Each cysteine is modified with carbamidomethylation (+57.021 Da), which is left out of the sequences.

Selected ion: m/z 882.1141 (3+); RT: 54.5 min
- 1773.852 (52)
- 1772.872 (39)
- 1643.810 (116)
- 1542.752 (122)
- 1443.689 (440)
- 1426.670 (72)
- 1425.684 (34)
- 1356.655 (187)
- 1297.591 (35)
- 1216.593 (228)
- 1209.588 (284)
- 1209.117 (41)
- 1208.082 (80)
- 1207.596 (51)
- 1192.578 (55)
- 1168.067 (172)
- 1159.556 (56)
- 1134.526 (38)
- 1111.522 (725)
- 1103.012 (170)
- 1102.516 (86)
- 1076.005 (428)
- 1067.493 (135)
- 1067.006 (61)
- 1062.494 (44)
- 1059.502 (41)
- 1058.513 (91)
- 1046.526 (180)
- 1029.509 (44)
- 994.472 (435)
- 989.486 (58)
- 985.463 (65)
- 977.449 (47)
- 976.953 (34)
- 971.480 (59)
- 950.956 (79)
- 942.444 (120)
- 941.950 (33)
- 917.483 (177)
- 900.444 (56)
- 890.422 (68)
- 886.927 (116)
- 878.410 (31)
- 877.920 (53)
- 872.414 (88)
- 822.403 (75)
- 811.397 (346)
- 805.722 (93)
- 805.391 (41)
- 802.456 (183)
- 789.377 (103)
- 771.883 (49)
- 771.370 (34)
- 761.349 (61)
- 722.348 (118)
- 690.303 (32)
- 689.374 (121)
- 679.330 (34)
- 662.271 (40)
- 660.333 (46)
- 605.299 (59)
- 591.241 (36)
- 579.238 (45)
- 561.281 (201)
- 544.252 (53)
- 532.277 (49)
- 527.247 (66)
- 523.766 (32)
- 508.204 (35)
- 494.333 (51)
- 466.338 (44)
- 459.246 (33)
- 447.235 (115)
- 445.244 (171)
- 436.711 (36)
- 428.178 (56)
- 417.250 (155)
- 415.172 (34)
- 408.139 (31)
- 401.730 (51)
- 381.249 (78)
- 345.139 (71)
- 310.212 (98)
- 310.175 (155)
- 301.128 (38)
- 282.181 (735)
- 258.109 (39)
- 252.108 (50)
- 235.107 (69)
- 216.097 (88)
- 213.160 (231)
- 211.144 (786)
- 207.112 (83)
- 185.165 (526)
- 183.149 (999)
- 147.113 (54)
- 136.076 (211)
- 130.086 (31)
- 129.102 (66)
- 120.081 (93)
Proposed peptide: VLPLAYSQETVSFYEDLKNHYK (99%)
PTMs: none
Formula: C123H182N28O37
Calculated mass: 2643.3221 Da
Mass error: -0.6 ppm
Share of listed intensity explained: 84%
Backbone bonds with an ion: 20 of 21
Protein: Multiple inositol polyphosphate phosphatase 1 (MINPP1, Q9UNW1)
Protein's organism: Homo sapiens
Neutral mass: 2643.320 Da
Order not fixed by the main ion series: V1-L2
Annotated peaks:
- 147.113: y1+
- 310.175: y2+
- 447.235: y3+
- 561.281: y4+
- 689.374: y5+
- 802.456: y6+
- 401.730: y6++
- 917.483: y7+
- 459.246: y7++
- 1046.526: y8+
- 523.766: y8++
- 1209.588: y9+
- 605.299: y9++
- 1356.655: y10+
- 1443.689: y11+
- 722.348: y11++
- 1542.752: y12+
- 771.883: y12++
- 1643.810: y13+
- 822.403: y13++
- 886.927: y14++
- 950.956: y15++
- 994.472: y16++
- 1076.005: y17++
- 1111.522: y18++
- 1216.593: y20++
- 811.397: y20+++
- 213.160: b2+
- 310.212: b3+
- 494.333: b5+
- 129.102: y1-H2O+
- 130.086: y1-NH3+
- 544.252: y4-NH3+
- 1425.684: y11-H2O+
- 1426.670: y11-NH3+
- 877.920: y14-H2O++
- 878.410: y14-NH3++
- 941.950: y15-H2O++
- 942.444: y15-NH3++
- 985.463: y16-H2O++
- 1067.006: y17-H2O++
- 1067.493: y17-NH3++
- 1102.516: y18-H2O++
- 1103.012: y18-NH3++
- 1207.596: y20-H2O++
- 1208.082: y20-NH3++
- 185.165: a2+
- 466.338: a5+
- 183.149: int LP-CO
- 207.112: int AY-CO
- 211.144: int LP
- 216.097: int SQ
- 235.107: int AY
- 252.108: int NH
- 258.109: int QE
- 282.181: int PLA
- 301.128: int HY
- 345.139: int SQE
- 408.139: int YED
- 415.172: int NHY
- 445.244: int PLAY
- 508.204: int YSQE
- 532.277: int PLAYS
- 660.333: int PLAYSQ
- 120.081: imm(F)
- 136.076: imm(Y)

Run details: The specimen is from Homo sapiens. Proteolytic enzyme: trypsin. Which fragmentation method? HCD.